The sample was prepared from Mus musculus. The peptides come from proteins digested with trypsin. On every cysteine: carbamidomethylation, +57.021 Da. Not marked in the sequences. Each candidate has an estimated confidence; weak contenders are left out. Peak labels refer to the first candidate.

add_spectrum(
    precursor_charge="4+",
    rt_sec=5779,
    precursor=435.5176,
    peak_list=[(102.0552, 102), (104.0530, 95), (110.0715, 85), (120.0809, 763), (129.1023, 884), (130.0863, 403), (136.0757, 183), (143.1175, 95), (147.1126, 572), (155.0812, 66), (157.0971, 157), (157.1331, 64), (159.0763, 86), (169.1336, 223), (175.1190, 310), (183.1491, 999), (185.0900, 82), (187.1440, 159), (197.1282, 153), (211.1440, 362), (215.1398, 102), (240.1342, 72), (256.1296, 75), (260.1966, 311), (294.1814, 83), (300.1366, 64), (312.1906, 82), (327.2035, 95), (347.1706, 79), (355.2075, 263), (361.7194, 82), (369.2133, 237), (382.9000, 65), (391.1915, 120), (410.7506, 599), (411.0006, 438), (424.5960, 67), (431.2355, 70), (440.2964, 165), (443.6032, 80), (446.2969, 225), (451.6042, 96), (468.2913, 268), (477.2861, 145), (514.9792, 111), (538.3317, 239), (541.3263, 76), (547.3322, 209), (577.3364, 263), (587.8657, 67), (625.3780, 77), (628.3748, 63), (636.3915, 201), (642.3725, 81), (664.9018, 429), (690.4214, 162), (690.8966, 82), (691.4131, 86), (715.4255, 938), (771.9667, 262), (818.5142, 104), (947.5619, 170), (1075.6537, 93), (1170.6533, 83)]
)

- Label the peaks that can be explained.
  147.1126 is y1 +K; 260.1966 is y2 +I; 446.2969 is y4 +SV; 577.3364 is y5 +M; 690.4214 is y6 +I; 818.5142 is y7 +K; 947.5619 is y8 +E; 1075.6537 is y9 +K; 538.3317 is y9++; 587.8657 is y10++ +V; 636.3915 is y11++ +P; 424.5960 is y11+++; 664.9018 is y12++ +G; 443.6032 is y12+++; 715.4255 is y13++ +T; 477.2861 is y13+++; 771.9667 is y14++ +L; 514.9792 is y14+++; 547.3322 is y15+++ +P; 410.7506 is y15++++; 197.1282 is b2 +VP; 690.8966 is b13++; 129.1023 is y1-H2O; 130.0863 is y1-NH3; 215.1398 is y4-NH3++; 169.1336 is a2; 155.0812 is internal-GP; 159.0763 is internal-TG; 183.1491 is internal-PL-CO; 211.1440 is internal-PL; 256.1296 is internal-TGP; 294.1814 is internal-PLT-H2O; 312.1906 is internal-PLT; 369.2133 is internal-PLTG; 102.0552 is E immonium; 104.0530 is M immonium; 411.0006 is y15++++ iso1

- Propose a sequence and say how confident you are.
  1. VPLTGPVKEKIMSVIK	99%